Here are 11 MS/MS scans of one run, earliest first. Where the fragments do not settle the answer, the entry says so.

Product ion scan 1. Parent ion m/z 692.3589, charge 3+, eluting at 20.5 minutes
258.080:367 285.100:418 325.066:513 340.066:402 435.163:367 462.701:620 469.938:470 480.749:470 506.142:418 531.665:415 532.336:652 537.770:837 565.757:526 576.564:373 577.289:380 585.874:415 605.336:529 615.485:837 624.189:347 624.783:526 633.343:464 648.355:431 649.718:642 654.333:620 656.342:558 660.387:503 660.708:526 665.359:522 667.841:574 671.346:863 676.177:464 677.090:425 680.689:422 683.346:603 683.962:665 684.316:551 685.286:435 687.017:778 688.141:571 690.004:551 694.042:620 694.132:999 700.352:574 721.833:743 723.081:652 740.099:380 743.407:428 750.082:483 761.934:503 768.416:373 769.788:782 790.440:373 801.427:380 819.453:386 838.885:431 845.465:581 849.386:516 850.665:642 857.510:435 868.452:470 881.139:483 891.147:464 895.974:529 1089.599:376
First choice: M(+15.99)HHQSVLHSGYFHPLLR - 45%; YSSSTLPAPPRGGSPLTTTQG - 10%
Annotation (top candidate):
y15++	895.974
b10++	565.757
b2	285.100
y9	1089.599

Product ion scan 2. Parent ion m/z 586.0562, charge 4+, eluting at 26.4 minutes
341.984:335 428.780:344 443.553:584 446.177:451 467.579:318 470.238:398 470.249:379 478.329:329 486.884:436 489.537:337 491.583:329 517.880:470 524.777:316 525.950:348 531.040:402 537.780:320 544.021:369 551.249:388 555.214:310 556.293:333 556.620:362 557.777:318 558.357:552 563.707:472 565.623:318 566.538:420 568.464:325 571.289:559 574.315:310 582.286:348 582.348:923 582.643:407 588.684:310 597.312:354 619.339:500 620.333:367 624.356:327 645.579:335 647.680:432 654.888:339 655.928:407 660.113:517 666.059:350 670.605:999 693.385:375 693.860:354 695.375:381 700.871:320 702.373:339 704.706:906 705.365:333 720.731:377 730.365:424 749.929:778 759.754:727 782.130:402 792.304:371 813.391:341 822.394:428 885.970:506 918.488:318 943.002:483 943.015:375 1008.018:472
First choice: TQPMLQLEYTATDRHPQALK - 90%
Modified residues: none
Precursor mass error: +2.6 ppm
Bonds covered: 5 of 19
Annotation:
y18+++	704.706
b5	571.289
y15++	885.970
y11++	619.339
y17++	1008.018
y12++	700.871
y12+++	467.579
y9-NH3++	524.777

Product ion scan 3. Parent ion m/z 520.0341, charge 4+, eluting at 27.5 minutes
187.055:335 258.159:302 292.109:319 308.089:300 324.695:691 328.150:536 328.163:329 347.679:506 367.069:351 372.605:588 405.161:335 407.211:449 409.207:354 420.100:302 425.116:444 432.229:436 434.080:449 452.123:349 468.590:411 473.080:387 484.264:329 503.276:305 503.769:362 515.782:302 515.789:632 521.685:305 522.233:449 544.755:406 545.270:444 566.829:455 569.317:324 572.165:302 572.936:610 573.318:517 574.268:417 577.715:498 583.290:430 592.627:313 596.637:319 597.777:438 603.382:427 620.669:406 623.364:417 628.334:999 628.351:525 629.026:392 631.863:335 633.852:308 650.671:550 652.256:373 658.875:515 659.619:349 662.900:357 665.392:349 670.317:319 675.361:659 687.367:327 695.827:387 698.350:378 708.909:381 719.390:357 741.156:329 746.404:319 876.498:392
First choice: GARGYVAHEFILDTRPFK - 60%
Annotation:
y5++	324.695
b7	675.361
y7	876.498
prec-NH3++++	515.782

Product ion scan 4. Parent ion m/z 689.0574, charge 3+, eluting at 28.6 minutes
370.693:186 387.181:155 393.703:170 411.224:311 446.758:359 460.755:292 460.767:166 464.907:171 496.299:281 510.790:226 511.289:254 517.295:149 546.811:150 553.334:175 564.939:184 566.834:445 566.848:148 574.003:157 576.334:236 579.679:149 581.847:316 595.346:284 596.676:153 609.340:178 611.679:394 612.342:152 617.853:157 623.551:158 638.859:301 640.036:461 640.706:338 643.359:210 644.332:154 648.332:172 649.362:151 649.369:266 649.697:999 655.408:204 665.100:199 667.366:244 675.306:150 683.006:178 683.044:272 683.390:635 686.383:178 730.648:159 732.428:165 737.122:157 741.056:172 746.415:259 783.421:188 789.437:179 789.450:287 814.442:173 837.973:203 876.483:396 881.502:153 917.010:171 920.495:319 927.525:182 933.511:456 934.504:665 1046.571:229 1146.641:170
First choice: MREYKLVVLGSGGVGKSALT - 99%
Modified residues: none
Precursor mass error: +4.9 ppm
Bonds covered: 11 of 19
Annotation:
prec-NH3+++	683.390
y11	933.511
b9++	566.834
y10	876.483
b7	920.495
b6++	411.224
b11++	638.859
b7++	460.755
y9	789.450
b10++	595.346
prec-H2O+++	683.044
b12++	667.366
y6	576.334
y12	1046.571
b16++	837.973
b18++	917.010
y8	732.428
b17++	881.502

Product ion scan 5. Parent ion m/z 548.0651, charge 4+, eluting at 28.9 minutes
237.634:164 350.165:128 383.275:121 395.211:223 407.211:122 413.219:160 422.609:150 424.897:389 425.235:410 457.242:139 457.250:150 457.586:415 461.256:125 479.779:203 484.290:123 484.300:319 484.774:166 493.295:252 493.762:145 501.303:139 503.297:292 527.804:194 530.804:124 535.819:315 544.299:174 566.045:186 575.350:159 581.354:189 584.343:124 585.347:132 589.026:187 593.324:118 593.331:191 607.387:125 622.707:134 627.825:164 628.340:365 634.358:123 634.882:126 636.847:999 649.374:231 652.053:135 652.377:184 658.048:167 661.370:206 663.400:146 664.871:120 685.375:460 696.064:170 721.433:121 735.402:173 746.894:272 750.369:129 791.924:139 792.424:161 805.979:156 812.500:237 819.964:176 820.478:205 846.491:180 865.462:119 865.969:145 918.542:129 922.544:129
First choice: SDLHAHKLRVDPVNFKLLS - 90%
Modified residues: none
Precursor mass error: +9.0 ppm
Bonds covered: 6 of 18
Annotation:
b11++	636.847
b12++	685.375
b11+++ isotope	425.235
b11+++	424.897
b11-NH3++	628.340
int NFKL	503.297
b7++	395.211
y7	820.478
b14++ isotope	792.424
b12+++	457.250
b15++ isotope	865.969
b14++	791.924
y5	607.387
int LRVD	484.290
y6	721.433
b15++	865.462

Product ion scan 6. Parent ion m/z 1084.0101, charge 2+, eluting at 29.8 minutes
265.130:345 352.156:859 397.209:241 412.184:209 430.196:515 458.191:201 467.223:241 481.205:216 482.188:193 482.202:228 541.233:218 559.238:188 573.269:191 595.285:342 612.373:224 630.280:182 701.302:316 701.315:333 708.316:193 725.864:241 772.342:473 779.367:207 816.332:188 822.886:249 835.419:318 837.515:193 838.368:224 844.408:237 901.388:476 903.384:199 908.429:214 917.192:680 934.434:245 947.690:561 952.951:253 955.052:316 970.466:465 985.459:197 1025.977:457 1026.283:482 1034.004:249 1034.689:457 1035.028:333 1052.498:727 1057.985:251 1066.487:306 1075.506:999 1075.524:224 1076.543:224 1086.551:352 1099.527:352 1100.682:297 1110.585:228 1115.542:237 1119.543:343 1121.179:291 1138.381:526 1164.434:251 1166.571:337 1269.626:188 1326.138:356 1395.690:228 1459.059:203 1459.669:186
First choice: ETQAEAAAETLSKENLESM(+15.99)V - 99%
Modified residues: oxidation on M19
Precursor mass error: +2.7 ppm
Bonds covered: 10 of 19
Annotation:
prec-NH3++	1075.506
y3	352.156
y9	1052.498
b4	430.196
b9	901.388
b8	772.342
b7	701.315
b16-NH3++	835.419
b11	1115.542
y12	1395.690
b5-H2O	541.233
y4	481.205
b17++	908.429
b4-H2O	412.184
y6	708.316
b5	559.238
b14	1459.669
b6	630.280

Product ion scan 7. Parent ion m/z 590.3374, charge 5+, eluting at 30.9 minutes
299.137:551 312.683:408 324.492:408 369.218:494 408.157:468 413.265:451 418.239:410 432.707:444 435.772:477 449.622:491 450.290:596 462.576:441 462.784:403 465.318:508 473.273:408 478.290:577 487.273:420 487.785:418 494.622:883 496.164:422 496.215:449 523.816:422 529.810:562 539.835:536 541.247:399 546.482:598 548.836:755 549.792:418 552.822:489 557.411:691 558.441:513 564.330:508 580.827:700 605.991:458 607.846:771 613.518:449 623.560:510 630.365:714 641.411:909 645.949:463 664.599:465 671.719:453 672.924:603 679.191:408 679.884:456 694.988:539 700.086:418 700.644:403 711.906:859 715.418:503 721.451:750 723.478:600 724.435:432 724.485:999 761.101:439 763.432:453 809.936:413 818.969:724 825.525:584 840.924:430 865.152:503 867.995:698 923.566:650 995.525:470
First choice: ARHLKLFGYQPTIYYPKRPNKPLF - 90%
Modified residues: none
Precursor mass error: +4.1 ppm
Bonds covered: 8 of 23
Annotation:
y11++	711.906
b10++	607.846
y9++	548.836
y13++	818.969
y10++	630.365
b8	923.566
b4	478.290
y6	715.418
b13++	763.432

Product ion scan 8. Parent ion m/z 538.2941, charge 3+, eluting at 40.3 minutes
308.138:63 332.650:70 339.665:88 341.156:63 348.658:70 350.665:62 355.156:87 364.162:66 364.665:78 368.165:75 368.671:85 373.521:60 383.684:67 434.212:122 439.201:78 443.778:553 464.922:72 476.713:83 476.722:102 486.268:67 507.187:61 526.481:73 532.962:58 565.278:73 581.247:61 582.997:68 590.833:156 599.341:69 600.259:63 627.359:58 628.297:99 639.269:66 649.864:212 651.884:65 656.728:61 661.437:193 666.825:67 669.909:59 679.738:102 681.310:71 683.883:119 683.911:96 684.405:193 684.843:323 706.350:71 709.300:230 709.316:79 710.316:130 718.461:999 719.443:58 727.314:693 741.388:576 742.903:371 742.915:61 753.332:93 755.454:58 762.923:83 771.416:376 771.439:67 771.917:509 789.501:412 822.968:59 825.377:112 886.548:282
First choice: AGWTHSSPAGFRLLL - 99%
Modified residues: none
Precursor mass error: +5.1 ppm
Bonds covered: 11 of 14
Annotation:
y6	718.461
b7	727.314
b14++	741.388
y8++	443.778
y14++ isotope	771.917
y7	789.501
y14++	771.416
y13++	742.903
b13++	684.843
y8	886.548
b7-H2O	709.300
y12++	649.864
y5	661.437
y11-NH3++	590.833
b12++	628.297
b7-H2O++	355.156
b10++	476.713
b9-H2O++	439.201
y11++	599.341
b7++	364.162

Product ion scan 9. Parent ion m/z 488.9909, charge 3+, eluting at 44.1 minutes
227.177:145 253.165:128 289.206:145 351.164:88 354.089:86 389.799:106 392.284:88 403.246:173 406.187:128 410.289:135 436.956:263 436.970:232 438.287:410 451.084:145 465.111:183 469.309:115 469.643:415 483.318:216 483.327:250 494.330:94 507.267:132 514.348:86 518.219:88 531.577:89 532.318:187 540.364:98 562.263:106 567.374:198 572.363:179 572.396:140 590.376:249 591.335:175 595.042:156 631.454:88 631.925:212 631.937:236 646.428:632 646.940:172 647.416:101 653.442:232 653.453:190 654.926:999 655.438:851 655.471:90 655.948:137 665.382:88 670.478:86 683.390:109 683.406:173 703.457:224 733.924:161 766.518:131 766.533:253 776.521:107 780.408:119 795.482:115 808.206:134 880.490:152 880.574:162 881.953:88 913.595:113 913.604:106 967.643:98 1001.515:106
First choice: RPALPFILRLLR - 90%
Modified residues: none
Precursor mass error: +3.8 ppm
Bonds covered: 4 of 11
Annotation:
y11++	654.926
y11-NH3++	646.428
b4	438.287
y11+++	436.956
y6-NH3	766.533
y5-NH3	653.442
prec-NH3+++	483.318
a4	410.289
b7	795.482
y7-NH3	913.595
y4-NH3	540.364
y6++	392.284
b6-NH3	665.382
y8++	514.348
y5	670.478

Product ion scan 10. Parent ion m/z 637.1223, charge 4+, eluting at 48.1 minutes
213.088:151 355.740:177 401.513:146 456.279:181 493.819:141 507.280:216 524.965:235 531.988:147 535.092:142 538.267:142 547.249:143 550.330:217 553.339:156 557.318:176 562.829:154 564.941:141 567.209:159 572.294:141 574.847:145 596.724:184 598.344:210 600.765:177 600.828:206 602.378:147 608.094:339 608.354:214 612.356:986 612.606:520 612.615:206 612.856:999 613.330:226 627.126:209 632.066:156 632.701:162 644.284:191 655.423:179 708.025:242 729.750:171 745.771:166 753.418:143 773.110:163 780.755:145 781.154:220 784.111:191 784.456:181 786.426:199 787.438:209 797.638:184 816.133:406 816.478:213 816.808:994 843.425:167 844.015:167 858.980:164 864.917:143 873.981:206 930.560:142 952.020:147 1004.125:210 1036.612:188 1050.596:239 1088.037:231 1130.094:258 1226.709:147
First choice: VPNYQALLRGVLYQTVSRKVALG - 90%
Modified residues: none
Precursor mass error: +2.4 ppm
Bonds covered: 8 of 22
Annotation:
y22++++ 2nd isotope	612.856
y22++++	612.356
y22++++ isotope	612.606
y22+++	816.133
b7	786.426
y19++	1036.612
b19+++	729.750
y20+++	745.771
b15++	858.980
b17++	952.020
b22-H2O++	1226.709
y9	930.560

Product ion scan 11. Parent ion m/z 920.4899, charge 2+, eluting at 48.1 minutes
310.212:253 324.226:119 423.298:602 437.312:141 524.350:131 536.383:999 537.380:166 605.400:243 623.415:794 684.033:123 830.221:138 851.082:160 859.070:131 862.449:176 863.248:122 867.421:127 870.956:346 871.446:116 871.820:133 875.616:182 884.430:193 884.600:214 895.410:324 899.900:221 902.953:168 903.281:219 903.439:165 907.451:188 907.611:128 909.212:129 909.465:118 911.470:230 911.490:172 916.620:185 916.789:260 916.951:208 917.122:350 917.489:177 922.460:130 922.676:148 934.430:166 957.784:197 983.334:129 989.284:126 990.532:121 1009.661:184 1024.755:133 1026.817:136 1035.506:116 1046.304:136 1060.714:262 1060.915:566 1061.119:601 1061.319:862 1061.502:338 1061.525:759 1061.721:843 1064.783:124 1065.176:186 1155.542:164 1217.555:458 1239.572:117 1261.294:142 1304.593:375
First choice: VPLLLSPWSYTTYRGS - 90%
Modified residues: none
Precursor mass error: +4.7 ppm
Bonds covered: 6 of 15
Annotation:
b5	536.383
b6	623.415
b4	423.298
y10	1217.555
y11	1304.593
y15++	870.956
b3	310.212
b6-H2O	605.400
y15-NH3++	862.449
prec-H2O++	911.490
y8	934.430
int PLLL	437.312
int PLLLS	524.350
int PLL	324.226

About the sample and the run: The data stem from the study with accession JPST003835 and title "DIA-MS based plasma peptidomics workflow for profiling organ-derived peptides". The biological material was derived from Mus musculus. Recorded for this sample: material: liver; extract: endogenous peptide extract. Note that the peptides were measured with no protease digestion. Note that the instrument was timsTOF HT.